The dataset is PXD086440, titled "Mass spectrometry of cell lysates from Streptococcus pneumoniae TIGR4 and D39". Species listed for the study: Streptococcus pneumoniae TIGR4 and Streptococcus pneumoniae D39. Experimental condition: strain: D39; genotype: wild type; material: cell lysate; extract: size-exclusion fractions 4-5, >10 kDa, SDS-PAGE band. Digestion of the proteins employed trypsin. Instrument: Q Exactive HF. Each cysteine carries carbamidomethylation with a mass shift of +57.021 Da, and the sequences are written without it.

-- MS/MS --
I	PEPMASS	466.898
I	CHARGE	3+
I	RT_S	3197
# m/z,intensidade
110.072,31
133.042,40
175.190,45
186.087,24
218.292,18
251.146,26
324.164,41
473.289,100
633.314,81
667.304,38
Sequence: SVHIDDVCGQIR
Confidence: high
PTMs: only the fixed ones
Calculated mass: 1397.6721 Da
From protein: N-acetylglucosamine-6-phosphate deacetylase (nagA, A0A0H2ZNU1)
Organism: Streptococcus pneumoniae
Order not fixed by the main ion series: S1-H3, I4-D6, G9-R12
Fragment assignments: 473.289 y4+; 633.314 y5+; 324.164 b3+; 667.304 b6+; 186.087 int. GQ; 110.072 H immonium; 133.042 C(cam) immonium